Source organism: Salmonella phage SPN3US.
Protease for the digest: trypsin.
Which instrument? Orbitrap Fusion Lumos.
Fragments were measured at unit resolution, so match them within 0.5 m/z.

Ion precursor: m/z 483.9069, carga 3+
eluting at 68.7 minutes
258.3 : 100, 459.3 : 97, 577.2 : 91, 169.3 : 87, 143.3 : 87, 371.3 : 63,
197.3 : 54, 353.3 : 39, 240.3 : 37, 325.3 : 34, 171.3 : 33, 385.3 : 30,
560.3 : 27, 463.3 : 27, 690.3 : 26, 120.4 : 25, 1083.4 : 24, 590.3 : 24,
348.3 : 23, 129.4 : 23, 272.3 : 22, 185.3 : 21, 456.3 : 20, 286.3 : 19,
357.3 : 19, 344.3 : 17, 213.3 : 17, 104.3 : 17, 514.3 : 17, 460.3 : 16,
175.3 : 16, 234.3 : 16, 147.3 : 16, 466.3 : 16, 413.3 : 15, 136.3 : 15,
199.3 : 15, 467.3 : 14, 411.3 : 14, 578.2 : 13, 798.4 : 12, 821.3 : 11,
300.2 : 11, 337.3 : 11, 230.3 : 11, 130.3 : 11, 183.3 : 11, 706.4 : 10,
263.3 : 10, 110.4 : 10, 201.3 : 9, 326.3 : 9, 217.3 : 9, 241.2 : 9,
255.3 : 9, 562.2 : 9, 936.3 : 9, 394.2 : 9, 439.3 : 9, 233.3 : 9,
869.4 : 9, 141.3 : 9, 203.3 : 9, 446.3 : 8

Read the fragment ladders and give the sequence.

The precursor at m/z 483.9069 with charge 3+ has a neutral mass of 1448.699 Da.

y ions read from the C-terminal end; the starting point is water plus a proton (19.018):
y1 147.3: +128.3 = K/Q
y2 234.3: +87.0 = S
y3 348.3: +114.0 = N
y4 463.3: +115.0 = D
y5 577.2: +113.9 = N
y6 690.3: +113.1 = L/I
y7 821.3: +131.0 = M
y8 936.3: +115.0 = D
y9 1083.4: +147.1 = F
Going from the last y ion to the whole peptide (MH+): 366.3 = a gap of unknown composition

From the N-terminus, the b series, with one proton (1.007) as its origin:
b2 171.3: +170.3 = tentatively A + V, or G + L/I, order unknown
b? 514.3: +343.0 = a gap of unknown composition

Given the precursor mass, the b ion at 171.3 and the y ion at 1083.4 break bonds that are 196.0 apart: tentatively P + V, order unknown

These steps get as far as <170.3><196.0>FDMLNDNS(K/Q), leaving the gaps open. L stands for leucine or isoleucine, which have the same mass.

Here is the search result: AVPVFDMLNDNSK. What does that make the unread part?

170.3: AV, 170.106 by calculation
196.0: PV, 196.121 by calculation
The peptide's calculated mass is 1448.697 Da.

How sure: 99%
Explained peaks: y1 = 147.3; y2 = 234.3; y3 = 348.3; y4 = 463.3; y5 = 577.2; y6 = 690.3; y7 = 821.3; y7++ = 411.3; y8 = 936.3; y9 = 1083.4; b2 = 171.3; b5 = 514.3; y4-NH3 = 446.3; y5-NH3 = 560.3; a2 = 143.3; a3 = 240.3; y5 isotope = 578.2